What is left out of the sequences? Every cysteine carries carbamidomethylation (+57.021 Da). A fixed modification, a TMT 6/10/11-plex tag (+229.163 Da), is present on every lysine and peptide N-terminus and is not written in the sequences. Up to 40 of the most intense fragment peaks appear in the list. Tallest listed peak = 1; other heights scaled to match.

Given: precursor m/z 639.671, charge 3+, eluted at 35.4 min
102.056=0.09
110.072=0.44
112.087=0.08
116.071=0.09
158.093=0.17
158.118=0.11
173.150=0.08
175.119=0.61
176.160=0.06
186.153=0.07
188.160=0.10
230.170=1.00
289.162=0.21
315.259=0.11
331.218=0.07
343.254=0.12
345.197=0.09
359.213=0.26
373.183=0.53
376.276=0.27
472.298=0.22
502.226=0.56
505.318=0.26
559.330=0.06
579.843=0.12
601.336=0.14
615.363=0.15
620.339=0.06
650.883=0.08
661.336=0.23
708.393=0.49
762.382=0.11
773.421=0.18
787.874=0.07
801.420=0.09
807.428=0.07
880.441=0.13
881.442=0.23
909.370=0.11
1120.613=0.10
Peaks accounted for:
y1+: 175.12
y3+: 373.18
y4+: 502.23
y12++: 787.87
b1+: 343.25
b2+: 472.30
b3+: 601.34
b5+: 801.42
b6++: 579.84
b7++: 615.36
b8++: 650.88
b9++: 708.39
b11++: 807.43
y1-NH3+: 158.09
a1+: 315.26
a5+: 773.42
immonium E: 102.06
immonium R-NH3: 112.09
intact tag: 230.17
Top candidate: LEEAEKAADES[Dehydrated]ER
Conf.: likely
Alternative assignments: LEEAEKAADESE[Dehydrated]R - long shot

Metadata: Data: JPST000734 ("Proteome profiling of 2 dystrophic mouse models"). Source organism: Mus musculus. Recorded for this sample: strain: C57BL/6 background; material: tibialis anterior muscle; health: mixed: healthy and Duchenne muscular dystrophy models; time: 16 weeks of age; multiplexed genotypes: wild type, mdx, mdx52 (3 mice each); fraction: IEF fraction 26. Digested with trypsin. The measurements used Q Exactive as the mass spectrometer and HCD for fragmentation.